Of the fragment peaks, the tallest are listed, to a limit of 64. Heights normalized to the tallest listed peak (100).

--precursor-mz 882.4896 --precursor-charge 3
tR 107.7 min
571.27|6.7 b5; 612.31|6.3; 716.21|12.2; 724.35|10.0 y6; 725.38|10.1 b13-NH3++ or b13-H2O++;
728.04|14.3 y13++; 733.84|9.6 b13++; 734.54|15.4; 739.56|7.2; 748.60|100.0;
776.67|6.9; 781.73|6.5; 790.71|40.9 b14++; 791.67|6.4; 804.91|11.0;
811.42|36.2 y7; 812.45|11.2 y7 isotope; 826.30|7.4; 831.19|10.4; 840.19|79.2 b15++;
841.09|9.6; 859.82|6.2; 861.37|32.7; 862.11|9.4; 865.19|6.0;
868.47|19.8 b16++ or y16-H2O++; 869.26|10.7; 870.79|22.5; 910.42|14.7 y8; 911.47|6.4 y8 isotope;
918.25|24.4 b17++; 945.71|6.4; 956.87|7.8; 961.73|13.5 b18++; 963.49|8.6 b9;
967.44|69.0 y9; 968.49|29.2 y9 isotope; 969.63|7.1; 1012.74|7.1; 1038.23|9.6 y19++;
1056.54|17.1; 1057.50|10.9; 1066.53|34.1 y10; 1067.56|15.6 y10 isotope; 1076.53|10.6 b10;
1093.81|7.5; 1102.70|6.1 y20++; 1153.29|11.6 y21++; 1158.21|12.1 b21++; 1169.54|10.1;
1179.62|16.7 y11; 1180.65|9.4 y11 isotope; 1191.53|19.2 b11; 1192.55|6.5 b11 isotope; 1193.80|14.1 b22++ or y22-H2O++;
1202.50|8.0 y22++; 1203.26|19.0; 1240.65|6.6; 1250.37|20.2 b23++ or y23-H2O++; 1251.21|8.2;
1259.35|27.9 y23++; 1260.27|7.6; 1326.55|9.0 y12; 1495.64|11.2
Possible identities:
1) KLVTEYGTALDKFLVGVSTYEAIK, probability 99%
Elemental formula: C123H197N27O37
Calculated monoisotopic mass: 2644.4364 Da
Precursor error: +4.0 ppm
Matched intensity: 61%

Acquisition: The sample analysed here came from Lathyrus oleraceus. Sample conditions: strain: k-3358 (low responsive); material: root; treatment: non-inoculated control; time: 4 weeks growth; medium: non-sterile soil. Protease: trypsin. Spectra were acquired by CID fragmentation; the instrument was LTQ Orbitrap. Fragment masses are of low resolution, good to about 0.5 m/z.